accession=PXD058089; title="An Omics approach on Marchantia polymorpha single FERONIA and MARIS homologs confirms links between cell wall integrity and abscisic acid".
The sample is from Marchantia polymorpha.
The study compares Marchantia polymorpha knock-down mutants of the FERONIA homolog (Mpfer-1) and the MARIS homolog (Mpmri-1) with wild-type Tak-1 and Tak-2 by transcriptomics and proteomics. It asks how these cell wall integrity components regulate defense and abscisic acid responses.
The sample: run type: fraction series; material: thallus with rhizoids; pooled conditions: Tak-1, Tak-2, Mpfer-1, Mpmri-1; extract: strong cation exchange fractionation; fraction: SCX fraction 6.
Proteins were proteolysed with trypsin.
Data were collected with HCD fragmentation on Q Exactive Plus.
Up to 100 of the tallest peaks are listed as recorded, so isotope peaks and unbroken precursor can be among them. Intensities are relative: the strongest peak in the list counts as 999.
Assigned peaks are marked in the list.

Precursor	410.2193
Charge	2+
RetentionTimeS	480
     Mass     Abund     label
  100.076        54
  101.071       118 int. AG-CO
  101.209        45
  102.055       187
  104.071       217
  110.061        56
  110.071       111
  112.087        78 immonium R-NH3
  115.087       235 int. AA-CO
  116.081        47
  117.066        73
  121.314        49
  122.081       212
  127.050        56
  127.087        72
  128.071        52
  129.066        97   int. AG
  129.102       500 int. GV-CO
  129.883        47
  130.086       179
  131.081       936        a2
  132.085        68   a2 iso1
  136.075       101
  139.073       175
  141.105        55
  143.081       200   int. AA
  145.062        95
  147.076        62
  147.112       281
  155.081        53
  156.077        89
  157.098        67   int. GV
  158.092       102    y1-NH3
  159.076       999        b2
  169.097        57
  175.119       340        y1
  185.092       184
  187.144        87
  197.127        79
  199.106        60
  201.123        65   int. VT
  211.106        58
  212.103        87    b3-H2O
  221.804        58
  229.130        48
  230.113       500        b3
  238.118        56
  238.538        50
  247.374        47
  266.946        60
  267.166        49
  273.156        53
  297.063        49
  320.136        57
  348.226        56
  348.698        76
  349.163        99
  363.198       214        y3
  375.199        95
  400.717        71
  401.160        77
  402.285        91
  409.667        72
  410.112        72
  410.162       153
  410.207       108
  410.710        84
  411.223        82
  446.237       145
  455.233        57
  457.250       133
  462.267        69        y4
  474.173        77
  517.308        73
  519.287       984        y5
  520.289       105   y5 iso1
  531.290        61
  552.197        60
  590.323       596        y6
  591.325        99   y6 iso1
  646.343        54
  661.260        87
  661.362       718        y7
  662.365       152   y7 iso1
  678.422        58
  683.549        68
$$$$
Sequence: SAAAGVTSR
Est. probability: 99%
Other possibilities: none close
Modifications: none
Elemental formula: C32H58N12O13
Monoisotopic mass: 818.4246 Da
Bonds covered: 6 of 8
Observed mass: 818.424 Da